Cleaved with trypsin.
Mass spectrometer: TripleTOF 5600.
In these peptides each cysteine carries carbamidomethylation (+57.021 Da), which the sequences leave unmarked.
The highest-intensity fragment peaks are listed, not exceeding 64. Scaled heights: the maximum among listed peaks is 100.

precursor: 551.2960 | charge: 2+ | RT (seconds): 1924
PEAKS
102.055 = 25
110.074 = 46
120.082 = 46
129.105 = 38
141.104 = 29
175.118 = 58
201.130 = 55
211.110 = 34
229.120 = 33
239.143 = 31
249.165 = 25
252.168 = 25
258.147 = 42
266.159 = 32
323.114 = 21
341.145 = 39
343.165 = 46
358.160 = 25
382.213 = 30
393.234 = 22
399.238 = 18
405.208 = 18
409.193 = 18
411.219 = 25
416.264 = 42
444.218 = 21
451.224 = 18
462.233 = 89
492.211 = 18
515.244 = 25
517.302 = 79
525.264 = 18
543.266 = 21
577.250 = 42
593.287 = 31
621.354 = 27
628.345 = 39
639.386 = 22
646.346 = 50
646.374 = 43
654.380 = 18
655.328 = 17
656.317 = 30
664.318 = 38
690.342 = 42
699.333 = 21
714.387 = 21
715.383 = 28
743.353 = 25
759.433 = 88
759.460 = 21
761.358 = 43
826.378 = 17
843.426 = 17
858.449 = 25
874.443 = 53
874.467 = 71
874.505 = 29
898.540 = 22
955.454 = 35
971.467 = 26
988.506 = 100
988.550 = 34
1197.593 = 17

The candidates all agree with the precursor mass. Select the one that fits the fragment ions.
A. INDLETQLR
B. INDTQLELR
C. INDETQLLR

A; INDLETQLR.

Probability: 0.99
Identified fragments: 988.51 y8, 759.43 y6, 517.30 y4, 874.47 y7, 175.12 y1, 646.35 y5, 343.17 b3, 416.26 y3, 628.35 y5-18, 211.11 b2-17, 971.47 y8-17, 102.06 imm(E), 358.16 int DLE, 399.24 y3-17